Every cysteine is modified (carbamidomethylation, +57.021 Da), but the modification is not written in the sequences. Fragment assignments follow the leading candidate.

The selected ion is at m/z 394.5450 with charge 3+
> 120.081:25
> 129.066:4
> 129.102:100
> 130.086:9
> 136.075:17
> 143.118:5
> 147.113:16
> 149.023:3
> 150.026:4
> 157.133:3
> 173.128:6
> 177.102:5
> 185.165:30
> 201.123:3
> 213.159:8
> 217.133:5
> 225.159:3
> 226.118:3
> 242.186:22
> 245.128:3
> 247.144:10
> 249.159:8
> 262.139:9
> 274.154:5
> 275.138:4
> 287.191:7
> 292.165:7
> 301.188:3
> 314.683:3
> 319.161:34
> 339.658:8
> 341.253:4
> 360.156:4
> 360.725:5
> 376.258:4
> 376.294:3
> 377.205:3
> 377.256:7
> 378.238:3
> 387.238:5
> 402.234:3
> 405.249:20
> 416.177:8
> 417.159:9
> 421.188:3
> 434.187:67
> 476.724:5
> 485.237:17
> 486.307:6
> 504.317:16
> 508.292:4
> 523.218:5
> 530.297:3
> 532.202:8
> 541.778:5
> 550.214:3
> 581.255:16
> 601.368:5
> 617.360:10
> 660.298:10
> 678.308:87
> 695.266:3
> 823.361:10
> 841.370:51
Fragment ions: F immonium 120.081 | y1-H2O 129.102 | y1-NH3 130.086 | Y immonium 136.075 | y1 147.113 | a2 185.165 | b2 213.159 | PF-CO internal 217.133 | LK internal 242.186 | PF internal 245.128 | y2 262.139 | KY internal 292.165 | b5^2 301.188 | y3 319.161 | y6^2 339.658 | b3 341.253 | PFN[+0.9840] internal 360.156 | LKY internal 405.249 | y4-H2O 416.177 | y4-NH3 417.159 | y7^2 421.188 | y4 434.187 | y8-NH3^2 476.724 | y8^2 485.237 | b4-H2O 486.307 | b4 504.317 | YPFN[+0.9840] internal 523.218 | PFN[+0.9840]GD internal 532.202 | y9^2 541.778 | y5 581.255 | b5 601.368 | y6-H2O 660.298 | y6 678.308 | y7-H2O 823.361 | y7 841.370
Interpretation: VLKYPFN[+0.9840]GDK
ID confidence: secure, 99%
Share of listed intensity explained: 83% | Bonds covered: 9 of 9 | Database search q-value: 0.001 | Order not shown by the fragments: none

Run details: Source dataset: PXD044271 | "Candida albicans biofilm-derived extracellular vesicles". The sample originates from Candida albicans. Recorded for this sample: strain: SC5314; material: biofilm-derived extracellular vesicles; medium: RPMI 1640 with HEPES; time: 48 h biofilm growth. Digestion: trypsin. The instrument used was Q Exactive HF.